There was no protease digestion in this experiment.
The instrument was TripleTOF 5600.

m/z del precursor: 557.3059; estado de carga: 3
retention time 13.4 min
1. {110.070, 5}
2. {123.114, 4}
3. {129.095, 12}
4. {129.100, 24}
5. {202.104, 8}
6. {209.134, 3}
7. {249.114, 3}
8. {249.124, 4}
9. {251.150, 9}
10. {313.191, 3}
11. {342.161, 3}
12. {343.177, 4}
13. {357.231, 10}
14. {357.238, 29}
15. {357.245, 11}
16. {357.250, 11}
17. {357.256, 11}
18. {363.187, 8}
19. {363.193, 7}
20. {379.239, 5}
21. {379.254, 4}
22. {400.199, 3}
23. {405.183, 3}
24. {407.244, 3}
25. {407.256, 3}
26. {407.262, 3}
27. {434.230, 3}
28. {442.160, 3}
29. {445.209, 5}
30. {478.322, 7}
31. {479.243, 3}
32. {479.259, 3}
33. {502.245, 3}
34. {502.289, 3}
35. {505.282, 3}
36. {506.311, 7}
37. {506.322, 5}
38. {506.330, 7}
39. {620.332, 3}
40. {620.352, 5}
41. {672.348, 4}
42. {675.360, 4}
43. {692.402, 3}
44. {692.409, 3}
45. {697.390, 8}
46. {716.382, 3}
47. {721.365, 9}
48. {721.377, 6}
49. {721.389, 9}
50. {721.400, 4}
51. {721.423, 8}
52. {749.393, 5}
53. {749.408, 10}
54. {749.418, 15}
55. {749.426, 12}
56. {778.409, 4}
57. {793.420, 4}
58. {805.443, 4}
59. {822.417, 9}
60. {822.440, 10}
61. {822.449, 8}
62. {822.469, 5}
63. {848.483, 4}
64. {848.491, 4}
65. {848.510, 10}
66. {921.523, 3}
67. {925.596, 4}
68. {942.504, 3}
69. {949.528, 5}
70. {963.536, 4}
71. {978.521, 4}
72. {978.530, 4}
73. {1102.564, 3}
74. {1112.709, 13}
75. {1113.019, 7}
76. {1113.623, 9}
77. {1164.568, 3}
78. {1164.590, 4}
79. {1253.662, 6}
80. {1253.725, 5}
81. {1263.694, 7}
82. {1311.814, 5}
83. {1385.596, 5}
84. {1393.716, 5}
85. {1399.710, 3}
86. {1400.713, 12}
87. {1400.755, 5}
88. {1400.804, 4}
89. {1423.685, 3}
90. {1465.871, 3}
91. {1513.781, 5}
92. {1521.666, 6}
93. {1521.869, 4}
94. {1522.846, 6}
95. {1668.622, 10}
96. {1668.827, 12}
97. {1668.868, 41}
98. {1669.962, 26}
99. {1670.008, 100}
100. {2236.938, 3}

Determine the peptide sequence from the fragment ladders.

The neutral mass is 1668.896 Da for the 3+ precursor at m/z 557.3059.

We read the y series from the C-terminus, starting from water plus a proton (19.018):
y? 363.187: +344.169 = an unread stretch
y? 620.332: +257.145 = a gap, perhaps E + K, or R + T
y? 721.377: +101.045 = T
y? 822.417: +101.040 = T
y? 978.521: +156.104 = a gap, perhaps R, or G + V
y? 1164.590: +186.069 = W
y? 1400.713: +236.123 = a gap, perhaps H + V
y? 1513.781: +113.068 = L/I
Step from the final y ion to the whole peptide (MH+): 156.12 = an unread stretch

b series from the N-terminal end, starting value H+ (1.007):
b? 407.244: +406.237 = an unread stretch
b? 506.311: +99.067 = V
b? 692.402: +186.091 = W
b? 749.408: +57.006 = G
b? 848.483: +99.075 = V
b? 949.528: +101.045 = T
b? 1522.846: +573.318 = an unread stretch
Beyond the last b ion, up to the whole peptide (MH+, less water): 129.05 = E

Across the two ladders, b 407.244 to the complement of y 1400.713: 137.05 = H
Across the two ladders, b 1522.846 to the complement of y 363.187: 215.12 = a gap, perhaps K + S

Reading, N- to C-terminus: [156.12 Da]LHVWGVTT[257.145 Da][215.12 Da]E (unresolved stretches are given as masses). Any L could be I.

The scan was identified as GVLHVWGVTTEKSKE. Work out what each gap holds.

156.12 = GV (calculated 156.090)
257.145 = EK (calculated 257.138)
215.12 = SK (calculated 215.127)
The peptide's calculated mass is 1668.884 Da.

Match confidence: 99%
Annotated peaks: 129.100 (a2), 1400.713 (y12), 749.408 (b7), 822.417 (y7), 363.187 (y3), 721.423 (a7), 506.311 (b5), 1263.694 (y11), 478.322 (a5), 721.377 (y6), 1522.846 (b14), 110.070 (imm(H)), 1513.781 (y13), 949.528 (b9), 1164.590 (y10), 978.521 (y9), 848.483 (b8), 620.332 (y5), 692.402 (b6), 407.244 (b4), 505.282 (y13+++), 921.523 (y8)